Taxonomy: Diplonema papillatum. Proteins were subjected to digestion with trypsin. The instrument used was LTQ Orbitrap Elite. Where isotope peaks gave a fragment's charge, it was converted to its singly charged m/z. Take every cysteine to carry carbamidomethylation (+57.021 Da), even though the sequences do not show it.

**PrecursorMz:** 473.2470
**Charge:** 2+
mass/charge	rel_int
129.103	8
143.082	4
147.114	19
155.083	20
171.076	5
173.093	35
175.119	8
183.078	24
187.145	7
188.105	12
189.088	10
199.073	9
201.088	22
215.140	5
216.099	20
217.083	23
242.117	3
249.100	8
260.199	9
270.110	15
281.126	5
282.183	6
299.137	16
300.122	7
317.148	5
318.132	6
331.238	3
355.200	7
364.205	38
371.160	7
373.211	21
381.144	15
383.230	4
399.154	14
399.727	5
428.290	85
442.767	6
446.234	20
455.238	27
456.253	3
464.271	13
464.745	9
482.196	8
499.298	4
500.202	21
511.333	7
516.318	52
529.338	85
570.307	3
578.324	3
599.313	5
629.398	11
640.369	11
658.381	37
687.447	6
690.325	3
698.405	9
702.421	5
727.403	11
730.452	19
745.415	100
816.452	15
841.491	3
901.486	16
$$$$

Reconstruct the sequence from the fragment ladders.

Neutral precursor mass: 944.479 Da, from m/z 473.2470 at charge 2+.

y series, reading in from the C-terminus, initial value water plus a proton (19.018):
y1 147.114: +128.096 = K
y2 260.199: +113.085 = L/I
y3 331.238: +71.039 = A
y4 428.290: +97.052 = P
y5 529.338: +101.048 = T
y6 658.381: +129.043 = E
y7 745.415: +87.034 = S
y8 816.452: +71.037 = A
Between the last y ion and the whole peptide (MH+): 129.03 = E

Result: EASETPALK, 944.481 Da (calculated). The masses do not tell L from I, so that choice is not read from the ladders.

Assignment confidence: 0.99
Ion assignments:
y(1) 147.114
y(2) 260.199
y(3) 331.238
y(4) 428.290
y(5) 529.338
y(6) 658.381
y(7) 745.415
y(7)^2 373.211
y(8) 816.452
b(2) 201.088
y(1)-H2O 129.103
y(5)-H2O 511.333
y(6)-H2O 640.369
y(7)-H2O 727.403
y(7)-H2O^2 364.205
y(8)-H2O^2 399.727
b(2)-H2O 183.078
b(3)-H2O 270.110
b(4)-H2O 399.154
b(5)-H2O 500.202
a(2) 173.093
SE-CO internal 189.088
SE-H2O internal 199.073
SE internal 217.083
PAL internal 282.183
SET-H2O internal 300.122
SET internal 318.132
TPAL internal 383.230